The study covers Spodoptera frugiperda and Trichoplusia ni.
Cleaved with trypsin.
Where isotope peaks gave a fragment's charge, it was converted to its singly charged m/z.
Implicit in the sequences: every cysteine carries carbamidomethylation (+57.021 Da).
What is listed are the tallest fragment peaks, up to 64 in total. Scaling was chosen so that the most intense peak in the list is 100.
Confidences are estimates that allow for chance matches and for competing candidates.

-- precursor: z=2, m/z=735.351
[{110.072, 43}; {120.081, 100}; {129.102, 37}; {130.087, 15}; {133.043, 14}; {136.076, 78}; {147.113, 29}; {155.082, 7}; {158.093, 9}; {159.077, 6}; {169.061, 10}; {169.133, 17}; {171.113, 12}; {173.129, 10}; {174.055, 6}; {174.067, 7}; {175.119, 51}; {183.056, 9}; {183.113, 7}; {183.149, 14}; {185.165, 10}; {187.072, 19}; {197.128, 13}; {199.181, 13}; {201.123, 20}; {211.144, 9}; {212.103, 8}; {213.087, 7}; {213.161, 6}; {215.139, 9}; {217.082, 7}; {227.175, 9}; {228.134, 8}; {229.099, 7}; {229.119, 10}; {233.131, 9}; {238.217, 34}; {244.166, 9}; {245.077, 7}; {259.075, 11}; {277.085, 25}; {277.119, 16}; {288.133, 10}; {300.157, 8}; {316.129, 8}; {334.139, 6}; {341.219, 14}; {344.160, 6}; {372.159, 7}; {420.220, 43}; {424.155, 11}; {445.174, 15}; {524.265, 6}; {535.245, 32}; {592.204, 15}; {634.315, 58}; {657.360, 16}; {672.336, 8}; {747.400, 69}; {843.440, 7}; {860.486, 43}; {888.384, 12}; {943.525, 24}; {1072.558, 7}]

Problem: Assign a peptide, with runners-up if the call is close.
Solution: EGFEM[Oxidation]IIVDTSGR
Assignment confidence: 99%

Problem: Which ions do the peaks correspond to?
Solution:
- y1, 175.119
- y4, 420.220
- y5, 535.245
- y6, 634.315
- y7, 747.400
- y8, 860.486
- b2, 187.072
- b3, 334.139
- y1-NH3, 158.093
- y9-CH4SO, 943.525
- y10-CH4SO, 1072.558
- b2-H2O, 169.061
- b3-H2O, 316.129
- b4-H2O, 445.174
- b5-H2O, 592.204
- a2, 159.077
- internal-IV-CO, 185.165
- internal-II-CO, 199.181
- internal-IV, 213.161
- internal-DT, 217.082
- internal-II, 227.175
- internal-EM[Oxidation]-H2O, 259.075
- internal-EM[Oxidation], 277.085
- internal-FE, 277.119
- internal-FEM[Oxidation], 424.155
- immonium F, 120.081

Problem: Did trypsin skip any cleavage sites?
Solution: Missed sites: 0.

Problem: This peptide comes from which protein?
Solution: Signal recognition particle 54 kDa protein (LOC118275903, A0A2H1W1X2, Spodoptera frugiperda), residues 182 to 194; the same sequence is also encoded elsewhere (other genes: 1).

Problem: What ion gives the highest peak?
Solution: Ion: immonium F. m/z: 120.081. Corresponds to the immonium ion of phenylalanine.

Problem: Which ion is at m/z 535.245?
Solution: The peak at m/z 535.245 comes from y5, that is, the last 5 residues (DTSGR), charge 1+.